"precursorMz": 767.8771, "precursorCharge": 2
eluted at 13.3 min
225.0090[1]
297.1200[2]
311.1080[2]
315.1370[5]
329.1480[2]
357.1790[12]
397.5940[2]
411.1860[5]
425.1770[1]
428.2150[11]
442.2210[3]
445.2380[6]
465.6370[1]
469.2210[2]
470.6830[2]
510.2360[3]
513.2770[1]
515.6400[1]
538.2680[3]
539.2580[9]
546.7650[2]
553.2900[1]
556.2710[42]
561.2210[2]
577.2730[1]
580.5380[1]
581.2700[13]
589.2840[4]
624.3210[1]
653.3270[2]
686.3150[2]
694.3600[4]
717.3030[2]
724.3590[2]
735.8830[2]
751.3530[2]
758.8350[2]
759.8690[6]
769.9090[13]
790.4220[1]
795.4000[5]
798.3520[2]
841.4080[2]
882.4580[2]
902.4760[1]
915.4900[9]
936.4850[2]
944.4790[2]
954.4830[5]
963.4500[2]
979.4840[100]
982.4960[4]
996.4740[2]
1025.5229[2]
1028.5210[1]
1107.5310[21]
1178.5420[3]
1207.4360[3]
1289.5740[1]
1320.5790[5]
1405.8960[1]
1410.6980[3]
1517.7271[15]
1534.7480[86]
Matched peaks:
y9 979.4840
p 1534.7480
b5 556.2710
y10 1107.5310
y5 581.2700
b3 357.1790
b4 428.2150
y9-CH4SO 915.4900
b9 954.4830
y7 795.4000
b4-NH3 411.1860
y6 694.3600
y4 510.2360
b5-H2O 538.2680
b6 653.3270
b8 841.4080
p-CH4SO^2+ 735.8830
b10 1025.5229
b9-H2O 936.4850
Peptide: LNEAQPSTIATSM[+15.9949]R
Confidence: 0.99
Modifications: oxidation on M13
Molecular formula: C62H107N19O24S
Calculated monoisotopic mass: 1533.7457 Da
Error: -3.9 ppm
Backbone bonds with an ion: 8 of 13
Protein: Eukaryotic translation initiation factor 6 (EIF6, P56537)
Location: 224-237

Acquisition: The study's record names Caenorhabditis elegans and Homo sapiens. Conditions of this sample: strain: Flp-In T-REx 293 (HEK293-derived). Proteins were digested with trypsin. The peptides were measured on timsTOF Pro.